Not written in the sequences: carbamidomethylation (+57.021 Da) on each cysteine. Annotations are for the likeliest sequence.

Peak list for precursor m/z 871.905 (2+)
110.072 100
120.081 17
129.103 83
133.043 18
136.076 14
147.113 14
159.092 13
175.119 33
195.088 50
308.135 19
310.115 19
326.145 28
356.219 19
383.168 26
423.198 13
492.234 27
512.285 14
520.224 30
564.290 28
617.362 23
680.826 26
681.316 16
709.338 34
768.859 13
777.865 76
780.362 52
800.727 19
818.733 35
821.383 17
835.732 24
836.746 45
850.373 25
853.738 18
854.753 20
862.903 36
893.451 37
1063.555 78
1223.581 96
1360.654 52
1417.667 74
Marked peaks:
* 175.119 = y1
* 564.290 = y5
* 780.362 = y7
* 893.451 = y8
* 1063.555 = y10
* 1223.581 = y11
* 1360.654 = y12
* 680.826 = y12++
* 1417.667 = y13
* 709.338 = y13++
* 777.865 = y14++
* 821.383 = y15++
* 326.145 = b3
* 383.168 = b4
* 520.224 = b5
* 850.373 = b8
* 768.859 = y14-H2O++
* 308.135 = b3-H2O
* 492.234 = a5
* 862.903 = precursor-H2O++
* 195.088 = HG internal
* 110.072 = H immonium
* 120.081 = F immonium
* 133.043 = C(cam) immonium
Leading candidate: TSHGHCGLLSENGAFR - 99%
Molecular formula: C72H111N25O24S | Monoisotopic mass: 1741.7955 Da | Source protein: Delta-aminolevulinic acid dehydratase (ALAD, P13716) | Position in protein: 127-142 | Neutral mass: 1741.795 Da

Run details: The sample analysed here came from Homo sapiens. Experimental condition: material: liver tissue; method: LC-MS/MS, Q Exactive HF. The fragmentation method was HCD.